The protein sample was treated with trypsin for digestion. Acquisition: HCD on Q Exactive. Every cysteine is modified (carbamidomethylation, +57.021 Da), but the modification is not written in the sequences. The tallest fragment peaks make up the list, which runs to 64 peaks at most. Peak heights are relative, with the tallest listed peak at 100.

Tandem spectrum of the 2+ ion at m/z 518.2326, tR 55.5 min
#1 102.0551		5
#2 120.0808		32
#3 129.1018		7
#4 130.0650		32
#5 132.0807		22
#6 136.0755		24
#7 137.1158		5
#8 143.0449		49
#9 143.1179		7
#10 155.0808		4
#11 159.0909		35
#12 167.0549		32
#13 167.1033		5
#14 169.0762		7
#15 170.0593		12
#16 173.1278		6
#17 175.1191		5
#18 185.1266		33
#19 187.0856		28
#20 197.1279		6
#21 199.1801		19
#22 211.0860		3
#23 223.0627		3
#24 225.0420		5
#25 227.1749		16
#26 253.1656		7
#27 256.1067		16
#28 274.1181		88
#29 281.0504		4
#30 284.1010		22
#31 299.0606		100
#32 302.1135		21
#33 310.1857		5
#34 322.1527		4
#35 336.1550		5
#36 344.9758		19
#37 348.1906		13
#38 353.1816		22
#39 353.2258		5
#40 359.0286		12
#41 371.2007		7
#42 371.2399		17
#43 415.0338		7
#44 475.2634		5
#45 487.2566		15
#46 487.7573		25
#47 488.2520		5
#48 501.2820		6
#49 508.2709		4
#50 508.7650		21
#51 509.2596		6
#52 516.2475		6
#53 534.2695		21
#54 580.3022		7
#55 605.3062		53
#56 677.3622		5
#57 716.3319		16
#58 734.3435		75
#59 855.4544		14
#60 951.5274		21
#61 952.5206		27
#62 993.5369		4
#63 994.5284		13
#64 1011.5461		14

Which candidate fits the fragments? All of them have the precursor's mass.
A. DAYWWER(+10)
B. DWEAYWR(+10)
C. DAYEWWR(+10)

Option B. Matched ions (b and y): 1 for A, 6 for B and 2 for C.

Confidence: 99%
Marked peaks:
102.0551  imm(E)
136.0755  imm(Y)
159.0909  imm(W)
185.1266  y1
274.1181  a2
284.1010  b2-H2O
302.1135  b2
371.2007  y2
534.2695  y3
605.3062  y4
716.3319  y5-H2O
734.3435  y5